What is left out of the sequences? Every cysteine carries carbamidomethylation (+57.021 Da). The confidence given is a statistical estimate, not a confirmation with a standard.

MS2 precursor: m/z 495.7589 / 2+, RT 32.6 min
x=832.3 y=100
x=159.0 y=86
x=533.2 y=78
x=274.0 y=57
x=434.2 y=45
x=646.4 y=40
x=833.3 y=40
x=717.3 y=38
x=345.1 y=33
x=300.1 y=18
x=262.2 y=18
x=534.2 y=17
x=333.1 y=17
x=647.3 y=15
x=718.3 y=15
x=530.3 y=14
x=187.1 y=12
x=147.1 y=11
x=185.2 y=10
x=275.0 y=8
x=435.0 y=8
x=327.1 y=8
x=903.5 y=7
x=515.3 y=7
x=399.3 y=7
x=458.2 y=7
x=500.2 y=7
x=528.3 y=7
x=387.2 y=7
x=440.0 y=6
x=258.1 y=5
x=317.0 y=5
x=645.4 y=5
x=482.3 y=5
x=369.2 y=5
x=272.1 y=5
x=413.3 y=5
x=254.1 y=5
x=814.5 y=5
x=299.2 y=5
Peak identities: 147.1: y1 | 262.2: y2 | 333.1: y3 | 434.2: y4 | 533.2: y5 | 646.4: y6 | 717.3: y7 | 832.3: y8 | 903.5: y9 | 159.0: b2 | 274.0: b3 | 345.1: b4 | 458.2: b5 | 515.3: y5-H2O | 258.1: y5-H2O 2+ | 814.5: y8-H2O | 327.1: b4-H2O | 440.0: b5-H2O | 317.0: a4 | 435.0: y4 M+1 | 534.2: y5 M+1 | 647.3: y6 M+1 | 718.3: y7 M+1 | 833.3: y8 M+1
Shortlist:
  SADAIVTADK (99%)
PTMs: none; Elemental formula: C41H71N11O17; Theoretical neutral mass: 989.5029 Da; Explained intensity: 84%; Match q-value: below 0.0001; Protein's organism: Filifactor alocis; Neutral mass: 989.503 Da

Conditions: The specimen is from Filifactor alocis. Proteins were proteolysed with trypsin. Note that the data were acquired on Orbitrap Fusion with HCD fragmentation. Fragment tolerance: 0.5 m/z.